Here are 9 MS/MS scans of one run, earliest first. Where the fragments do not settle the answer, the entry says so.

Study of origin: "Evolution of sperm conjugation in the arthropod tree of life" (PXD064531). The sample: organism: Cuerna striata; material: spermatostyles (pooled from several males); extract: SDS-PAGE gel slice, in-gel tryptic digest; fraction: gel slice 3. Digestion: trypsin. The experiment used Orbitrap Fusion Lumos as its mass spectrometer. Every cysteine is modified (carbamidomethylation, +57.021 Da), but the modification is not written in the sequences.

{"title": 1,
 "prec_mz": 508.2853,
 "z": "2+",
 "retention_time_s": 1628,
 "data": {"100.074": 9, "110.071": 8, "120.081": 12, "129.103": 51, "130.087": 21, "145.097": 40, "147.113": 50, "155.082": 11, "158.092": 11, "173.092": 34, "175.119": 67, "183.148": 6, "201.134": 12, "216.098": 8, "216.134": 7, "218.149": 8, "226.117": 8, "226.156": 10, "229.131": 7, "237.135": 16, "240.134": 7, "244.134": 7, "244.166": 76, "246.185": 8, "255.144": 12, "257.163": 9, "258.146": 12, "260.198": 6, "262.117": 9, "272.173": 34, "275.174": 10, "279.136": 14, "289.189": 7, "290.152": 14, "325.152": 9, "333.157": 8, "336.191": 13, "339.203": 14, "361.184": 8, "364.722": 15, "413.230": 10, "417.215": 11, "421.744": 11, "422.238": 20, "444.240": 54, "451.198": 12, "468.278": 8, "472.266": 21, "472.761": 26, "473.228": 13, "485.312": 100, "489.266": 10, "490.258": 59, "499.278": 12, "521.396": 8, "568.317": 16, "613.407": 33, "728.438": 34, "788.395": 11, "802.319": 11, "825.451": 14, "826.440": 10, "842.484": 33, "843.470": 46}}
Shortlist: no reliable match

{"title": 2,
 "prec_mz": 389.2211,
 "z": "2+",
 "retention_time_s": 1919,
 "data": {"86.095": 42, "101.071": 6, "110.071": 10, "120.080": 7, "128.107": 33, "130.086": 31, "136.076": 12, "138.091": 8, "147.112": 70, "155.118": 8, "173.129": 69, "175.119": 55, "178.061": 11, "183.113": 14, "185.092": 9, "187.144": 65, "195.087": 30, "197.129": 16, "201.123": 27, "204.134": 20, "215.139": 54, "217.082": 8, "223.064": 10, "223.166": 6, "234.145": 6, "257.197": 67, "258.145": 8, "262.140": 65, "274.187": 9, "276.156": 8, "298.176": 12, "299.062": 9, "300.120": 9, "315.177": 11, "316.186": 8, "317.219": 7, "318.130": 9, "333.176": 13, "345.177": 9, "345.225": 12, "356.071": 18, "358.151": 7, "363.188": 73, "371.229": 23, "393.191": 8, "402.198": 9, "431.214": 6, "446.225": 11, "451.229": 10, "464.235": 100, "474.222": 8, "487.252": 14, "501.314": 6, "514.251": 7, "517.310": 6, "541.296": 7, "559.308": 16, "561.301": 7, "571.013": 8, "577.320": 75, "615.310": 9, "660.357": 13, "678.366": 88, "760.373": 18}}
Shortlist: {"VTLTTDK": 0.98}
Fragment assignments:
* 464.235 = y4
* 678.366 = y6
* 577.320 = y5
* 363.188 = y3
* 147.112 = y1
* 173.129 = a2
* 262.140 = y2
* 187.144 = internal TL-CO
* 215.139 = internal TL
* 86.095 = immonium L/I
* 130.086 = y1-NH3
* 201.123 = b2
* 559.308 = y5-H2O
* 197.129 = internal TL-H2O
* 183.113 = b2-H2O
* 660.357 = y6-H2O
* 298.176 = internal TLT-H2O
* 446.225 = y4-H2O
* 345.177 = y3-H2O
* 318.130 = internal TTD
* 300.120 = internal TTD-H2O
* 316.186 = internal TLT
* 217.082 = internal TD
* 431.214 = internal LTTD

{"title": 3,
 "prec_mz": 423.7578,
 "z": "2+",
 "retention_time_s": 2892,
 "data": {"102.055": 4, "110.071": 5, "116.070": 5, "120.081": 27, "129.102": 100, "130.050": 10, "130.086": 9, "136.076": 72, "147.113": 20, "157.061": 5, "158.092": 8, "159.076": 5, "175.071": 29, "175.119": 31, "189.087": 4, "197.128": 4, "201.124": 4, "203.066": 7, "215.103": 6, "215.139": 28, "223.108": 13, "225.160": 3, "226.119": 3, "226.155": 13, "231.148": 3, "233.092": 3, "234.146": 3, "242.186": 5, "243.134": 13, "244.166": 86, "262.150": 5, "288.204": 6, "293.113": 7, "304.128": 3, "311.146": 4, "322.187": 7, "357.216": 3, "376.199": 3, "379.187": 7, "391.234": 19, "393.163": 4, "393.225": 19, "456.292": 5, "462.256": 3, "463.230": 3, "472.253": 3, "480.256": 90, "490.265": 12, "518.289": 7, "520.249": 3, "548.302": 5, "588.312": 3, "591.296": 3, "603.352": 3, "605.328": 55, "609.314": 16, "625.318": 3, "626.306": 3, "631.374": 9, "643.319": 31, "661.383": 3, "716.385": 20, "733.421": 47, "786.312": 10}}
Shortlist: {"LKDVFPK": 0.90}
Fragment assignments:
* 129.102 = y1-H2O
* 244.166 = y2
* 605.328 = y5
* 733.421 = y6
* 120.081 = immonium F
* 147.113 = y1
* 391.234 = y3
* 226.155 = y2-H2O
* 490.265 = internal KDVF
* 130.086 = y1-NH3
* 242.186 = b2
* 357.216 = b3
* 603.352 = b5
* 588.312 = y5-NH3
* 225.160 = b2-NH3

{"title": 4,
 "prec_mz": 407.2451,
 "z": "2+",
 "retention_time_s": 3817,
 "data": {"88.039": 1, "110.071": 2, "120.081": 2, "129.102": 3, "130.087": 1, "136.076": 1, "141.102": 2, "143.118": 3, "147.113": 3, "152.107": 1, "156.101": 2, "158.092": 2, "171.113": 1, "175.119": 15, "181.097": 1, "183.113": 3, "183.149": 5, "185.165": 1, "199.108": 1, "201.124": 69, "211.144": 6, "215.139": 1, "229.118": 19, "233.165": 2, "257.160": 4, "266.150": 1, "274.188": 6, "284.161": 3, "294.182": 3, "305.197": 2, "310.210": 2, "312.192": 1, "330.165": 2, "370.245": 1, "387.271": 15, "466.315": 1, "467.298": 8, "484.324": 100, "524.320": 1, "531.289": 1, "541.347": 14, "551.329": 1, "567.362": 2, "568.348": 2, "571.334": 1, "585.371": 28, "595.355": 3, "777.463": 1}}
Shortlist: {"DLTPLVR": 0.90}
Fragment assignments:
* 484.324 = y4
* 201.124 = a2
* 585.371 = y5
* 229.118 = b2
* 387.271 = y3
* 175.119 = y1
* 467.298 = y4-NH3
* 211.144 = internal PL
* 274.188 = y2
* 183.149 = internal PL-CO
* 257.160 = y2-NH3
* 294.182 = internal LTP-H2O
* 158.092 = y1-NH3
* 310.210 = internal PLV
* 567.362 = y5-H2O
* 330.165 = b3
* 568.348 = y5-NH3
* 312.192 = internal LTP
* 181.097 = internal TP-H2O
* 370.245 = y3-NH3
* 88.039 = a1
* 466.315 = y4-H2O
* 171.113 = internal TP-CO
* 199.108 = internal TP
* 215.139 = internal LT

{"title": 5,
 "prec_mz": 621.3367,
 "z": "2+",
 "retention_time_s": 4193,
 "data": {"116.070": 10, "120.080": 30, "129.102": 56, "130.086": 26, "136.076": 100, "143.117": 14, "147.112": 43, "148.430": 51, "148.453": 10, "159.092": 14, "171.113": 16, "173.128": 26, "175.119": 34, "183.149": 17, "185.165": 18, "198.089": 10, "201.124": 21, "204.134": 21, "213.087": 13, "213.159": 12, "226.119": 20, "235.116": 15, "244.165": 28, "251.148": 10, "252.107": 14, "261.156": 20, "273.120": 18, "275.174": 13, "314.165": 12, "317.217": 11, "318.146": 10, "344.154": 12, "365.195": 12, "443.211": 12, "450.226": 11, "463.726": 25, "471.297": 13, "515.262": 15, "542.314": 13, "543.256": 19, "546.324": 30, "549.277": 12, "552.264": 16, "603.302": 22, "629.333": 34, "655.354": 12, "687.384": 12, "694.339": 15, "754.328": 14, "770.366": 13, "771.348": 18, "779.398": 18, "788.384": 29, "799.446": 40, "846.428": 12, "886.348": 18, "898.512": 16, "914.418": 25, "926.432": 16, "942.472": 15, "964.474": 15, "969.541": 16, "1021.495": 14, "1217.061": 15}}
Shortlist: {"GSQAVAWANLPK": 0.85}
Fragment assignments:
* 129.102 = y1-H2O
* 147.112 = y1
* 799.446 = y7
* 244.165 = y2
* 130.086 = y1-NH3
* 273.120 = b3
* 969.541 = y9
* 898.512 = y8
* 159.092 = immonium W
* 471.297 = y4
* 344.154 = b4

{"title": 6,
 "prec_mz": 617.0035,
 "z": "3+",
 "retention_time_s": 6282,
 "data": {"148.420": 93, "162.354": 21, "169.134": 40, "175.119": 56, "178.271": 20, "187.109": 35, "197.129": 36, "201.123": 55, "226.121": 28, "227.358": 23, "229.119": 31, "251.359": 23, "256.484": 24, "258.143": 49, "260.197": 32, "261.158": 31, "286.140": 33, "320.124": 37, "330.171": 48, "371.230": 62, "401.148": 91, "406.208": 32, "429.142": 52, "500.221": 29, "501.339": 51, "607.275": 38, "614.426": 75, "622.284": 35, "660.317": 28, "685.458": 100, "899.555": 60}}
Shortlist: {"YNTEVETLDVAILQLK": 0.90}
Fragment assignments:
* 685.458 = y6
* 614.426 = y5
* 371.230 = y3-NH3
* 899.555 = y8
* 501.339 = y4
* 607.275 = b5
* 286.140 = internal DVA
* 260.197 = y2

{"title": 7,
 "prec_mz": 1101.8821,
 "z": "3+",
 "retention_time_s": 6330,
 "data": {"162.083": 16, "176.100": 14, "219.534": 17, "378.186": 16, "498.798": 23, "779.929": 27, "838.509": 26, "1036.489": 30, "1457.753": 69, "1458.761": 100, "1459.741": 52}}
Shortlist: unidentified

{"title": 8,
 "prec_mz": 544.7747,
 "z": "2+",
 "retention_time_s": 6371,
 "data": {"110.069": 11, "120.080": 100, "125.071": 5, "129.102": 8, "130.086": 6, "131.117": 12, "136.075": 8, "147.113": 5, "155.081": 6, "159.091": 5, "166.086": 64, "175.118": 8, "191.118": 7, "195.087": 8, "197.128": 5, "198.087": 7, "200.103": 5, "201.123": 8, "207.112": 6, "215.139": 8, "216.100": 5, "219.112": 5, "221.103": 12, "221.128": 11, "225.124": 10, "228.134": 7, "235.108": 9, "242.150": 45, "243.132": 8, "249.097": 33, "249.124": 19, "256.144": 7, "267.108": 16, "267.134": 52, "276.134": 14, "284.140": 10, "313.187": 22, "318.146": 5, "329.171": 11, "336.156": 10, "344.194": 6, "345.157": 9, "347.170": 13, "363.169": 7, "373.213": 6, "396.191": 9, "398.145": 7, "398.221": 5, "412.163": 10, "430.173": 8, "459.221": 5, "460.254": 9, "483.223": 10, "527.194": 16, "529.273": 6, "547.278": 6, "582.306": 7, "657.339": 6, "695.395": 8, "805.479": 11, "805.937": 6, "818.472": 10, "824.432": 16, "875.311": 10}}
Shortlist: {"LQAFQSFTF": 0.80}
Fragment assignments:
* 120.080 = immonium F
* 166.086 = y1
* 267.134 = y2
* 242.150 = b2
* 313.187 = b3
* 249.124 = y2-H2O
* 276.134 = internal FQ
* 347.170 = internal QAF
* 336.156 = internal SFT
* 483.223 = y4-H2O
* 225.124 = b2-NH3
* 460.254 = b4
* 235.108 = internal SF
* 396.191 = y3-H2O
* 345.157 = internal FQS-H2O
* 198.087 = internal QS-H2O
* 191.118 = internal AF-CO
* 363.169 = internal FQS
* 657.339 = b6-H2O
* 207.112 = internal SF-CO
* 216.100 = internal QS
* 318.146 = internal SFT-H2O
* 200.103 = internal QA
* 219.112 = internal AF
Likely co-fragmented peptide: GGILQELVELGHNVR, charge 3, m/z 545.31; its peaks: y1 175.118, b3 228.134, y5 582.306, y6 695.395, y7 824.432

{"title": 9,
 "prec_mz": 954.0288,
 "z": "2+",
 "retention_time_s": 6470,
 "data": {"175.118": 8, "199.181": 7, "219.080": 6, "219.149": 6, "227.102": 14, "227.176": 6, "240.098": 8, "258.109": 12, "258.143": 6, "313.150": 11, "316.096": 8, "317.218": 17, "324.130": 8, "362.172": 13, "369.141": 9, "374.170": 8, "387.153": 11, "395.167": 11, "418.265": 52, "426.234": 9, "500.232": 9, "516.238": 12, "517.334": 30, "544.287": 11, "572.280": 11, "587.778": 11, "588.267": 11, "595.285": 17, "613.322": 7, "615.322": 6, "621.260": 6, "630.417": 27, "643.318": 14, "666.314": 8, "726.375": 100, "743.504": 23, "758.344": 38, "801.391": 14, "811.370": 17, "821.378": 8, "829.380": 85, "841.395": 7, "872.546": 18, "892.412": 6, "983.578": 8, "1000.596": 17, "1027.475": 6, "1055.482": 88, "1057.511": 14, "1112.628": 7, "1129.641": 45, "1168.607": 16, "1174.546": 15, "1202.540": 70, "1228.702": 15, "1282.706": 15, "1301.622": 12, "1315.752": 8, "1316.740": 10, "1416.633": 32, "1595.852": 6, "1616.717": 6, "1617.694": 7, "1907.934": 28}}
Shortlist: unassigned
Some peaks fit a peptide that may have been co-isolated: YAAIHADAPEFVDM[Oxidation]SVEQEILVTGIK, charge 3, m/z 954.81; its peaks: y3 317.218, y4 418.265, y5 517.334, y6 630.417, y7 743.504, y8 872.546, y10 1129.641, y12 1315.752